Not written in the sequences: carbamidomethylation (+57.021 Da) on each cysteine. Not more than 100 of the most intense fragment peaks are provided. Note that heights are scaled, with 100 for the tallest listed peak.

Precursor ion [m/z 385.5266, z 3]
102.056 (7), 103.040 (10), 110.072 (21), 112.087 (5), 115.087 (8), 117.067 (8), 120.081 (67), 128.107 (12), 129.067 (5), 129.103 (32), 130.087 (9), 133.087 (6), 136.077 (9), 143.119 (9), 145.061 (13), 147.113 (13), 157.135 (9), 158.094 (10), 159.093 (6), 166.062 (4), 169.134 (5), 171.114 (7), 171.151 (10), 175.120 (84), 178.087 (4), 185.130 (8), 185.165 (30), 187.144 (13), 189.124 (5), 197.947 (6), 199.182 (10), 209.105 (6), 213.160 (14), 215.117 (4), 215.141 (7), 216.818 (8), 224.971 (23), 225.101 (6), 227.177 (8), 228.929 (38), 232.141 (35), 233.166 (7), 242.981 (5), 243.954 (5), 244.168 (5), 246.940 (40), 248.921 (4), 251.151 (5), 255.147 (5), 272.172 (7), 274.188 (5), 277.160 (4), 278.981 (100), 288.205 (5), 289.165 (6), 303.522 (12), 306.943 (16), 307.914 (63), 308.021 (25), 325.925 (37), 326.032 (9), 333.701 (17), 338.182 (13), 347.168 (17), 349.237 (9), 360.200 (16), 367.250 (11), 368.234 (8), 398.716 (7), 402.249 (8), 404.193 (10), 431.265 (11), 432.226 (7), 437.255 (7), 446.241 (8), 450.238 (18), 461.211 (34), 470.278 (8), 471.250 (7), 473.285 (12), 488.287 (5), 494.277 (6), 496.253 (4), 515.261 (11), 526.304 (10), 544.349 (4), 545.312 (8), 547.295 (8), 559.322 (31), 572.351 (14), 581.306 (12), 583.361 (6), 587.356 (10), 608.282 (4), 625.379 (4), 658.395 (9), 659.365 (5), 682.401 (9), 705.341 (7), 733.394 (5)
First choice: SSKFPFGGN(+0.98)GR
P(correct): 99%
Mods: deamidation on N9 | Calculated monoisotopic mass: 1153.5516 Da | Explained intensity: 23% | Cleavages seen: 7 of 10 | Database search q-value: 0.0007 | Neutral mass: 1153.558 Da | Residues the ladder does not order: S1-F4
Peak annotations: [(175.120, "y1+"), (120.081, "immonium F"), (232.141, "y2+"), (461.211, "y5+"), (450.238, "b4+"), (347.168, "y3+"), (158.094, "y1-NH3+"), (404.193, "y4+"), (547.295, "b5+"), (705.341, "y7+"), (432.226, "b4-H2O+"), (112.087, "immonium R-NH3"), (215.117, "y2-NH3+"), (608.282, "y6+")]

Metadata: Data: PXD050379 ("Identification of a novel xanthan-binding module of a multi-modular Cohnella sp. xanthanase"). Origin (species): Cohnella sp. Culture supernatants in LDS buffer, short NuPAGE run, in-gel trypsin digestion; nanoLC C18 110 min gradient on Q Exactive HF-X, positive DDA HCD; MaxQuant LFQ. Sample conditions: strain: 56 VKM B-36720; genome: JAZDQE000000000; material: culture supernatant (secretome); extract: in-gel tryptic digest. Proteins were subjected to digestion with trypsin. Which fragmentation method? HCD.